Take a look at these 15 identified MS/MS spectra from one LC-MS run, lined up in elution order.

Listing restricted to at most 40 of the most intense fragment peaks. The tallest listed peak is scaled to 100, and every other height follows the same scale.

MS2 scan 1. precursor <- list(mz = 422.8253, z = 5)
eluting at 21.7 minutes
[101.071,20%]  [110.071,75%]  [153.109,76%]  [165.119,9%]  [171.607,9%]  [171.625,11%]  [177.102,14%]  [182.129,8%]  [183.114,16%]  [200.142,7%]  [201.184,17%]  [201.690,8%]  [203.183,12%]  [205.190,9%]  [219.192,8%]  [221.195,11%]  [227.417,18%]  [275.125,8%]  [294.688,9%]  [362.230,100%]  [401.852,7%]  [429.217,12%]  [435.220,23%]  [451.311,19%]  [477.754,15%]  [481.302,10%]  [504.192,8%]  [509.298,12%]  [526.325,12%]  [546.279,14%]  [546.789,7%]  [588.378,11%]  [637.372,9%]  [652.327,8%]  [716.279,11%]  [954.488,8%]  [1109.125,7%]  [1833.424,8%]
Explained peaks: Q immonium = 101.071 | H immonium = 110.071 | int. HH = 275.125 | y2(2+) = 294.688 | b1 = 362.230 | y8(3+) = 435.220 | y1 = 451.311 | y5(2+) = 477.754 | a2 = 481.302 | int. DHHN = 504.192 | b2 = 509.298 | y6(2+) = 546.279 | y2 = 588.378 | b3 = 637.372 | y8(2+) = 652.327 | y5 = 954.488
Suggested sequence: [iTRAQ8plex]-GFQVAPDHHNDHK[iTRAQ8plex]
Est. probability: 99%
Formula: C79[13C]14H140N28[15N]2O26 | Explained intensity: 54% | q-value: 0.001 | Residues whose order the peaks leave open: V4-A5, P6-D7, H9-D11

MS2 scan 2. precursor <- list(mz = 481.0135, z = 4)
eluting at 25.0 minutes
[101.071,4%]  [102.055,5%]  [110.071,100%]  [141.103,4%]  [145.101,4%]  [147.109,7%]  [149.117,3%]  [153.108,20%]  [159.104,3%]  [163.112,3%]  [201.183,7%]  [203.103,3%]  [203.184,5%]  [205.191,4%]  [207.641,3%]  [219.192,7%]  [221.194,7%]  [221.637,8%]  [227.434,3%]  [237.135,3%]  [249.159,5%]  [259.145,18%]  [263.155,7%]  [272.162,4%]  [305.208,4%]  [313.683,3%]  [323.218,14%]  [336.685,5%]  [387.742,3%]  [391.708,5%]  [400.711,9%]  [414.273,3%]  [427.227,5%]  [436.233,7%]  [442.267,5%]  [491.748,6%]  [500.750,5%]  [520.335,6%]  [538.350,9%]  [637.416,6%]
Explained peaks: Q immonium = 101.071 | E immonium = 102.055 | H immonium = 110.071 | b1(2+) = 221.637 | int. HV = 237.135 | b2-18(2+) = 263.155 | b2(2+) = 272.162 | b3(2+) = 336.685 | y4(2+) = 387.742 | b4-18(2+) = 391.708 | b4(2+) = 400.711 | a1 = 414.273 | b5-18(2+) = 427.227 | b5(2+) = 436.233 | b1 = 442.267 | b6-18(2+) = 491.748 | b6(2+) = 500.750 | y2-18 = 520.335 | y2 = 538.350 | y3 = 637.416
Suggested sequence: [iTRAQ8plex]-HTEQAEFHVSK[iTRAQ8plex]
Est. probability: 99%
Formula: C71[13C]14H133N23[15N]2O25 | Explained intensity: 62% | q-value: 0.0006 | Residues whose order the peaks leave open: S10-K11

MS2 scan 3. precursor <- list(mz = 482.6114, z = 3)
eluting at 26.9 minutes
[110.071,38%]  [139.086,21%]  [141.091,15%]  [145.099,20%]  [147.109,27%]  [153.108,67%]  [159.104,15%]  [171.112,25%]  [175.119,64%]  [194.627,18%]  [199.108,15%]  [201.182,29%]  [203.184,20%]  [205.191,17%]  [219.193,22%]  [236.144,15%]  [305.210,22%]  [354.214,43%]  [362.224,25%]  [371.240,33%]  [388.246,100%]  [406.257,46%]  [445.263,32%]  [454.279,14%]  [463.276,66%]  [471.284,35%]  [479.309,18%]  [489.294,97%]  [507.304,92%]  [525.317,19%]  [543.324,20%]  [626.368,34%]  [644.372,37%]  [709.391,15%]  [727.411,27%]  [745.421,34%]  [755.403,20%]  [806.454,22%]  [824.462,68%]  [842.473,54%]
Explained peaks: int. TP-28 = 171.112 | y1 = 175.119 | int. TP = 199.108 | cleaved tag = 305.210 | y3-17 = 354.214 | y3 = 371.240 | b1 = 406.257 | y4-18 = 454.279 | a2 = 479.309 | b2-18 = 489.294 | b2 = 507.304 | y5-18 = 525.317 | y5 = 543.324 | y6-18 = 626.368 | y6 = 644.372 | y7-18 = 727.411 | y7 = 745.421 | y8-18 = 824.462 | y8 = 842.473
Suggested sequence: [iTRAQ8plex]-TTPPTTATPVR
Est. probability: 99%
Formula: C56[13C]7H108N17[15N]O20 | Explained intensity: 54% | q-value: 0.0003 | Protein match: Fibronectin (FN1, A0A8C2PDG4) | Residues whose order the peaks leave open: A7-T8, P9-V10

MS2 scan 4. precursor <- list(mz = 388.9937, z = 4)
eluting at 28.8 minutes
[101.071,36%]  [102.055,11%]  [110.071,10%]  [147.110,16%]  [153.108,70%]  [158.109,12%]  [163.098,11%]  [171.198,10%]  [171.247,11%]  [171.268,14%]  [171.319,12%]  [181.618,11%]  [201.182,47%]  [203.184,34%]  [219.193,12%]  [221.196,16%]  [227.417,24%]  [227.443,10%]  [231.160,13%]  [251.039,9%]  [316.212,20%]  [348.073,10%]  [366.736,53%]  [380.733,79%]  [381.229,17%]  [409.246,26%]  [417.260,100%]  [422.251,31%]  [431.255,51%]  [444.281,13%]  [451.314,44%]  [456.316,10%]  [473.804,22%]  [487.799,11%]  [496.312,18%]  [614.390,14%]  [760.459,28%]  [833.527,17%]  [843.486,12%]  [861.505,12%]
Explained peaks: Q immonium = 101.071 | E immonium = 102.055 | b1(2+) = 231.160 | b3(2+) = 316.212 | b4(2+) = 380.733 | b5-18(2+) = 422.251 | b5(2+) = 431.255 | y1 = 451.314 | b6(2+) = 487.799 | b3-17 = 614.390 | b4 = 760.459 | b5 = 861.505
Suggested sequence: [iTRAQ8plex]-RLGETLQK[iTRAQ8plex]
Est. probability: 99%
Formula: C54[13C]14H121N19[15N]2O19 | Explained intensity: 36% | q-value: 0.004 | Residues whose order the peaks leave open: L2-G3

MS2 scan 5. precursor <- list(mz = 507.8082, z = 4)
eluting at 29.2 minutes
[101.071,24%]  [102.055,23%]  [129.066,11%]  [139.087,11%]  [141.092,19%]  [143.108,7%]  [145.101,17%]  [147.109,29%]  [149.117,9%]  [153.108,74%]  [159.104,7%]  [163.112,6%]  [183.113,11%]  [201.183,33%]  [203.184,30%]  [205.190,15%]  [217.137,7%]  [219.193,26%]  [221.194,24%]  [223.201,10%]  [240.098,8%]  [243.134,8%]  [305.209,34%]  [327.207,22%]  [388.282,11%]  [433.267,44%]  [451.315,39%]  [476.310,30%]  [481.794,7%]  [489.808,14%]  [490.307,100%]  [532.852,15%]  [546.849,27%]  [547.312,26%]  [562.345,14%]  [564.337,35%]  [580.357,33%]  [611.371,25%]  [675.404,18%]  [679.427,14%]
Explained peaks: Q immonium = 101.071 | E immonium = 102.055 | cleaved tag = 305.209 | b1 = 433.267 | y1 = 451.315 | b3-17(2+) = 481.794 | b3(2+) = 490.307 | b4(2+) = 546.849 | b2 = 547.312 | y2-18 = 562.345 | y2 = 580.357 | b5(2+) = 611.371 | b6(2+) = 675.404 | y3 = 679.427
Suggested sequence: [iTRAQ8plex]-QNK[iTRAQ8plex]LEQVEK[iTRAQ8plex]
Est. probability: 99%
Formula: C68[13C]21H154N23[15N]3O26 | Explained intensity: 47% | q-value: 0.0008 | Protein match: ATP synthase peripheral stalk subunit OSCP, mitochondrial (ATP5PO, A0A8C2NCS2) | Residues whose order the peaks leave open: none

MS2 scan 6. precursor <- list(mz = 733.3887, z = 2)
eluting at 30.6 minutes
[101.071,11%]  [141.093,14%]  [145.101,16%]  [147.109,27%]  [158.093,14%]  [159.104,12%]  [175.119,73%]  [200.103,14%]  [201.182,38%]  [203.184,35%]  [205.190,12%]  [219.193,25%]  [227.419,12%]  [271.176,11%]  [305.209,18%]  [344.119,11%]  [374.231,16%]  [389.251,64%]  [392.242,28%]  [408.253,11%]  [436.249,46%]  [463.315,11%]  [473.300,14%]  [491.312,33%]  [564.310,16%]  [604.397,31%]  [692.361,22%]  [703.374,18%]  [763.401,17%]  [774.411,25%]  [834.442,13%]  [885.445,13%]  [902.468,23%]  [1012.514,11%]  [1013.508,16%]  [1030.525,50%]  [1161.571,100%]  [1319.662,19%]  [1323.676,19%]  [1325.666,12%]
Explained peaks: Q immonium = 101.071 | y1-17 = 158.093 | y1 = 175.119 | int. QA = 200.103 | y2-17 = 271.176 | cleaved tag = 305.209 | y3 = 389.251 | a1 = 408.253 | b1 = 436.249 | b2 = 564.310 | b3 = 692.361 | y6 = 703.374 | b4 = 763.401 | y7 = 774.411 | b5 = 834.442 | y8-17 = 885.445 | y8 = 902.468 | y9-18 = 1012.514 | y9-17 = 1013.508 | y9 = 1030.525
Suggested sequence: [iTRAQ8plex]-MQQAAQDTIR
Est. probability: 99%
Formula: C53[13C]7H104N19[15N]O20S | Explained intensity: 50% | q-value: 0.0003 | Protein match: BBSome interacting protein 1 (BBIP1, A0A452EUG2) | Residues whose order the peaks leave open: Q6-D7, T8-I9

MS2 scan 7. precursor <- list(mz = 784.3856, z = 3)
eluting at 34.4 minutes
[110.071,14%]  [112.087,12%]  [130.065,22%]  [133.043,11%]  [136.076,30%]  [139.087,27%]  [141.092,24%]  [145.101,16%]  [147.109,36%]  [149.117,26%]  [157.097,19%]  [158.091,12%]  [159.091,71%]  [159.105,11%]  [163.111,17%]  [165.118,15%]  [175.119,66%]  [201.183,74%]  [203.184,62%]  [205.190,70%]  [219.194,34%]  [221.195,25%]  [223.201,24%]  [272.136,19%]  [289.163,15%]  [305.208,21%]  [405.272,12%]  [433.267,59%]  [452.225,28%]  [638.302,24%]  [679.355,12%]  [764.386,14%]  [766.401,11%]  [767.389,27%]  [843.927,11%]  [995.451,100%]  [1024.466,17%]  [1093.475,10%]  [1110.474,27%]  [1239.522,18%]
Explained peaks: R-17 immonium = 112.087 | C(cam) immonium = 133.043 | Y immonium = 136.076 | y1-17 = 158.091 | W immonium = 159.091 | y1 = 175.119 | y2-17 = 272.136 | y2 = 289.163 | a1 = 405.272 | b1 = 433.267 | y3 = 452.225 | y4 = 638.302 | b9(2+) = 764.386 | y8 = 995.451 | y9 = 1110.474 | y10 = 1239.522
Suggested sequence: [iTRAQ8plex]-QC[Carbamidomethyl]SK[iTRAQ8plex]EDGGGWWYNR
Est. probability: 99%
Formula: C89[13C]14H151N29[15N]2O30S | Explained intensity: 45% | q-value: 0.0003 | Protein match: Fibrinogen beta chain (FGB, A0A452ENA3) | Residues whose order the peaks leave open: C2-K4

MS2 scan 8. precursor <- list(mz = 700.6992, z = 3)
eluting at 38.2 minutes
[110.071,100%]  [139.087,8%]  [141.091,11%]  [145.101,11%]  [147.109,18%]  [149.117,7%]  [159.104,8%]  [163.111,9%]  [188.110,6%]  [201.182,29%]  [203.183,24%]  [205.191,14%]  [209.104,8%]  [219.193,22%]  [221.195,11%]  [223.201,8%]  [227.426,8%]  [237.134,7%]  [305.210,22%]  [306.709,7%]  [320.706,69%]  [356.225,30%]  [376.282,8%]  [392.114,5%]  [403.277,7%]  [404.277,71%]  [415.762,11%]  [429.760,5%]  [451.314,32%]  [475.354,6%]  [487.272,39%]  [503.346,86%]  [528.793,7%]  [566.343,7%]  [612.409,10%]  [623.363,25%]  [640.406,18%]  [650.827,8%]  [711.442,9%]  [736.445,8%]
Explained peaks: H immonium = 110.071 | int. HA = 209.104 | int. VH = 237.134 | cleaved tag = 305.210 | b3(2+) = 320.706 | b4(2+) = 356.225 | a1 = 376.282 | b1 = 404.277 | b5(2+) = 429.760 | y1 = 451.314 | a2 = 475.354 | b6(2+) = 487.272 | b2 = 503.346 | y2 = 566.343 | a3 = 612.409 | y3 = 623.363 | b3 = 640.406 | b4 = 711.442 | y4 = 736.445
Suggested sequence: [iTRAQ8plex]-VVHAFDM[Oxidation]EDLGDK[iTRAQ8plex]
Est. probability: 99%
Formula: C78[13C]14H146N22[15N]2O29S | Explained intensity: 70% | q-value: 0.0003 | Residues whose order the peaks leave open: M7-D9

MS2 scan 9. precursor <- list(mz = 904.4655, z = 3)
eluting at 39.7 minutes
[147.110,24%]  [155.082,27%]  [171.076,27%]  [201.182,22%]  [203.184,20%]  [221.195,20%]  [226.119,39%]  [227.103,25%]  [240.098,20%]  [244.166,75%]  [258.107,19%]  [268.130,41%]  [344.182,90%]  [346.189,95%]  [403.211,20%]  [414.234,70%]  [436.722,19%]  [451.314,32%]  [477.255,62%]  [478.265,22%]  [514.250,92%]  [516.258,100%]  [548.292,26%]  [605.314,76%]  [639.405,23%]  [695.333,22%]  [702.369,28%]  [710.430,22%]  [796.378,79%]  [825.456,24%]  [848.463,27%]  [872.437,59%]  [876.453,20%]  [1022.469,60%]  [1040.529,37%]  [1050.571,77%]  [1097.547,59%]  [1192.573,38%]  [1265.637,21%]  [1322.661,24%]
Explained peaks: y1 = 451.314 | y6(2+) = 477.255 | b4 = 695.333 | y4 = 710.430 | b5 = 796.378 | y5 = 825.456 | b7 = 1022.469 | y7 = 1050.571 | b9 = 1192.573
Suggested sequence: [iTRAQ8plex]-M[Oxidation]GGETPELGLEQVPQDASTK[iTRAQ8plex]
Est. probability: 99%
Formula: C101[13C]14H191N29[15N]2O41S | Explained intensity: 25% | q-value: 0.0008 | Protein match: Apoptosis regulator BAX (BAX, A0A8C2RAI5) | Residues whose order the peaks leave open: M1-E4, P6-E7, L8-G9, L10-V13, A17-T19

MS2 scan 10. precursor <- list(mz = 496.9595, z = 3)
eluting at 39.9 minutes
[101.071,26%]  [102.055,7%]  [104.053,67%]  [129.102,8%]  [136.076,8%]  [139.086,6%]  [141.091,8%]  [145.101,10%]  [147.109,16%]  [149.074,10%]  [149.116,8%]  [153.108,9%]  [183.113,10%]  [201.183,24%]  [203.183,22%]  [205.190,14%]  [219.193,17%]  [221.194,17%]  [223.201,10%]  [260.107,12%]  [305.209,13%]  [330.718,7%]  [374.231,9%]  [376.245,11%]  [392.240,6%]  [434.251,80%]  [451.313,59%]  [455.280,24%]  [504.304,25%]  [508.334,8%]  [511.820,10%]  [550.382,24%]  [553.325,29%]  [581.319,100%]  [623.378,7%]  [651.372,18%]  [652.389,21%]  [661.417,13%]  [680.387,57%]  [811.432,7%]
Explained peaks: Q immonium = 101.071 | E immonium = 102.055 | M immonium = 104.053 | cleaved tag = 305.209 | b1 = 434.251 | y1 = 451.313 | y2 = 550.382 | a2 = 553.325 | b2 = 581.319 | a3 = 652.389 | y3-17 = 661.417 | b3 = 680.387 | b4 = 811.432
Suggested sequence: [iTRAQ8plex]-EFVMQVK[iTRAQ8plex]
Est. probability: 99%
Formula: C54[13C]14H113N15[15N]2O17S | Explained intensity: 60% | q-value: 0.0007 | Residues whose order the peaks leave open: none

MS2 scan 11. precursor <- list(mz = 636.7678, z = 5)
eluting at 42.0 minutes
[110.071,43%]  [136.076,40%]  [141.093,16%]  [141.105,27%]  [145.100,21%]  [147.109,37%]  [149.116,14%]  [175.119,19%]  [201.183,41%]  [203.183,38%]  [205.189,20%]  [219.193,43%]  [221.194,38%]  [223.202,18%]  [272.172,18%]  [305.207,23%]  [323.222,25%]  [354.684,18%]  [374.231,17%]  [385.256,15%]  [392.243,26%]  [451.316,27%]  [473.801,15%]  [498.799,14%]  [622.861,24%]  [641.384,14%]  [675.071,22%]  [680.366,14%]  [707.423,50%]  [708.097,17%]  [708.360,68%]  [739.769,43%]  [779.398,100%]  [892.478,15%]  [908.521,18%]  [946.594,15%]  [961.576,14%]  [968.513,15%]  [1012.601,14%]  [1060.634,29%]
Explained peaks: y1 = 175.119 | y2 = 272.172 | y3 = 385.256 | b1 = 392.243 | y5(2+) = 473.801 | y11(3+) = 641.384 | y12(3+) = 675.071 | a5 = 680.366 | y13(3+) = 707.423 | b5 = 708.360 | y14(3+) = 739.769 | b6 = 779.398 | b7 = 892.478 | y5 = 946.594 | y11(2+) = 961.576 | y13(2+) = 1060.634
Suggested sequence: [iTRAQ8plex]-SMGGAAIAPPTSLVEK[iTRAQ8plex]DK[iTRAQ8plex]ELPR
Est. probability: 99%
Formula: C119[13C]21H239N36[15N]3O41S | Explained intensity: 44% | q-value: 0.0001 | Residues whose order the peaks leave open: M2-A5, S12-D17, K18-E19

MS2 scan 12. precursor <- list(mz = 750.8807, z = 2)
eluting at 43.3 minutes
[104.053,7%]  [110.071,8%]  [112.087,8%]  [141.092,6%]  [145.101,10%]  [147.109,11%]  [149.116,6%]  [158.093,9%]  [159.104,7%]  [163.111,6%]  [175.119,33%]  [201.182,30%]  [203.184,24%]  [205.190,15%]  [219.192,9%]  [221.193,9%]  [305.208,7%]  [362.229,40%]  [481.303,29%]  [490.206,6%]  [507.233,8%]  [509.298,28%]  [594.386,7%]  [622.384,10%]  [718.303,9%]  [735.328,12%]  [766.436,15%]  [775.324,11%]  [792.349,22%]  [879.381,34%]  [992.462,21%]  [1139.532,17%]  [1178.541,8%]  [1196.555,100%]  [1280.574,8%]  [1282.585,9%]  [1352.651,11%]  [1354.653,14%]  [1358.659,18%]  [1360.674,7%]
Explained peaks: M immonium = 104.053 | R-17 immonium = 112.087 | y1-17 = 158.093 | y1 = 175.119 | b1 = 362.229 | a2 = 481.303 | y5-17 = 490.206 | y5 = 507.233 | b2 = 509.298 | a3 = 594.386 | b3 = 622.384 | y7-17 = 718.303 | y7 = 735.328 | b5 = 766.436 | y8-17 = 775.324 | y8 = 792.349 | y9 = 879.381 | y10 = 992.462 | y11 = 1139.532
Suggested sequence: [iTRAQ8plex]-GFLSGPMGSGMR
Est. probability: 99%
Formula: C57[13C]7H105N18[15N]O18S2 | Explained intensity: 50% | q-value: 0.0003 | Residues whose order the peaks leave open: P6-M7, G8-M11

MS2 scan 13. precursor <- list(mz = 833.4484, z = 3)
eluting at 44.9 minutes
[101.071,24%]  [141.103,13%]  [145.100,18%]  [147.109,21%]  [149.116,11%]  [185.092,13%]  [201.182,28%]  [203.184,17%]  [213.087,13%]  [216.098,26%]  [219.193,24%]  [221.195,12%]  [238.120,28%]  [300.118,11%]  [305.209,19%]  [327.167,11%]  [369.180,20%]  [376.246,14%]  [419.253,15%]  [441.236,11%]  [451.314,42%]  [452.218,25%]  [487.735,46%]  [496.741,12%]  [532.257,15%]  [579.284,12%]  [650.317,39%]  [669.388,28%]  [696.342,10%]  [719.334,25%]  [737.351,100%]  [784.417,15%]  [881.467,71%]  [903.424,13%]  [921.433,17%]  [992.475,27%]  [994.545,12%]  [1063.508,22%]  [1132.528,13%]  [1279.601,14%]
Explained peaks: Q immonium = 101.071 | int. SP = 185.092 | int. PD = 213.087 | int. SQ = 216.098 | int. PDS = 300.118 | cleaved tag = 305.209 | int. PSAA = 327.167 | b1 = 419.253 | y5(2+) = 441.236 | y1 = 451.314 | b2 = 579.284 | b3 = 650.317 | y3 = 669.388 | b4-18 = 719.334 | b4 = 737.351 | y4 = 784.417 | y5 = 881.467 | b6-18 = 903.424 | b6 = 921.433 | b7 = 992.475 | y6 = 994.545 | b8 = 1063.508 | b9-18 = 1132.528
Suggested sequence: [iTRAQ8plex]-NC[Carbamidomethyl]ASPSAASQLILPDSMK[iTRAQ8plex]
Est. probability: 90%
Formula: C92[13C]14H180N28[15N]2O34S2 | Explained intensity: 64% | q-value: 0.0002 | Residues whose order the peaks leave open: P5-S6, S9-I12, S16-M17

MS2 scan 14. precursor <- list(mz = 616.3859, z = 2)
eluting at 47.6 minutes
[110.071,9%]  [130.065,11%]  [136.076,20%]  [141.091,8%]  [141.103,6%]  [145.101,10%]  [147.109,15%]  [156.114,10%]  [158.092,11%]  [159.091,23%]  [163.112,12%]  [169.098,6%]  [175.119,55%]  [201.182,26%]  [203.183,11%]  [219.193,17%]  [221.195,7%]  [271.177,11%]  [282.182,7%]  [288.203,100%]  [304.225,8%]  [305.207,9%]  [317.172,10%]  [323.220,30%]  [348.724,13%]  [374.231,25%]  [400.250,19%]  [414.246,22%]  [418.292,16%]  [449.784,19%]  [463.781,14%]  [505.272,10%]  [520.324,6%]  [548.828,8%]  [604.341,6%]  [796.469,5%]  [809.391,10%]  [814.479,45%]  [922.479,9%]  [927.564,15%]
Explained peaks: y1-17 = 158.092 | y1 = 175.119 | b1 = 418.292 | y8-18 = 796.469 | y8 = 814.479
Suggested sequence: [iTRAQ8plex]-IPALASLSR
Est. probability: 85%
Formula: C48[13C]7H98N15[15N]O15 | Explained intensity: 20% | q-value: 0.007 | Protein match: Zinc finger HIT-type containing 2 (ZNHIT2, A0A452E203) | Residues whose order the peaks leave open: P2-S8

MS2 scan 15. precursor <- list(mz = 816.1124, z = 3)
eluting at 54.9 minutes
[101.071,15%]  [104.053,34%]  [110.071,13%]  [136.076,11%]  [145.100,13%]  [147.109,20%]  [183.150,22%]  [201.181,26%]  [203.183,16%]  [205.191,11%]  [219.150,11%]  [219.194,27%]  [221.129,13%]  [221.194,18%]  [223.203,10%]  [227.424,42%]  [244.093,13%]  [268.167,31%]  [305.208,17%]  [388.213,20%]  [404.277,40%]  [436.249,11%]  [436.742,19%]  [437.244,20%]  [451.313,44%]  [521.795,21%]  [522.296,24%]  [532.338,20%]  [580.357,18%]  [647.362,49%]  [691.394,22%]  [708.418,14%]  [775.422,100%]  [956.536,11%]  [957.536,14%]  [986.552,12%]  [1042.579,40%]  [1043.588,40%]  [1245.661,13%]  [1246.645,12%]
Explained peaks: Q immonium = 101.071 | M immonium = 104.053 | int. QD = 244.093 | int. PLG = 268.167 | b1 = 404.277 | y1 = 451.313 | b2 = 532.338 | y2 = 580.357 | b3 = 647.362 | y3-17 = 691.394 | y3 = 708.418 | b4 = 775.422 | y5 = 956.536 | b7 = 1042.579 | b7 isotope = 1043.588
Suggested sequence: [iTRAQ8plex]-VQDQPLGMAFVTFQEK[iTRAQ8plex]
Est. probability: 99%
Formula: C97[13C]14H176N26[15N]2O31S | Explained intensity: 53% | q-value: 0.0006 | Residues whose order the peaks leave open: P5-G7, M8-V11, T12-F13

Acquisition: The sample was sourced from Capra hircus. Peptides were generated by digestion with trypsin. The peptides were measured on Q Exactive HF.